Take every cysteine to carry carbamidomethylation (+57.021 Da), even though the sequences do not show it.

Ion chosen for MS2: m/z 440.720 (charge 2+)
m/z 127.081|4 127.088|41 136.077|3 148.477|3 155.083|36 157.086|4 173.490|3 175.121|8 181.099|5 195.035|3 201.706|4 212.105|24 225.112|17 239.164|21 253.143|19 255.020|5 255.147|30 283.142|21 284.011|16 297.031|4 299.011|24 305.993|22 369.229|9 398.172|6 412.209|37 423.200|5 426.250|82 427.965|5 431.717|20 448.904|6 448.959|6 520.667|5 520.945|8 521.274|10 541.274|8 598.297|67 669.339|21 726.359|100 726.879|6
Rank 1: GPGAGDGPPR (99%)
Modifications: none
Elemental formula: C36H57N13O13
Intensity explained: 71%
Bonds covered: 8 of 9
Protein: Negative elongation factor E (NELFE, P18615)
Organism: Homo sapiens
Interpreted peaks:
* 175.121 = y1
* 369.229 = y3
* 426.250 = y4
* 541.274 = y5
* 598.297 = y6
* 669.339 = y7
* 726.359 = y8
* 412.209 = y9++
* 155.083 = b2
* 212.105 = b3
* 283.142 = b4
* 255.147 = y2-NH3
* 127.088 = a2
* 431.717 = p-H2O++
* 398.172 = internal PGAGD

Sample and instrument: The sample under study is from Homo sapiens. Peptide fragmentation: HCD.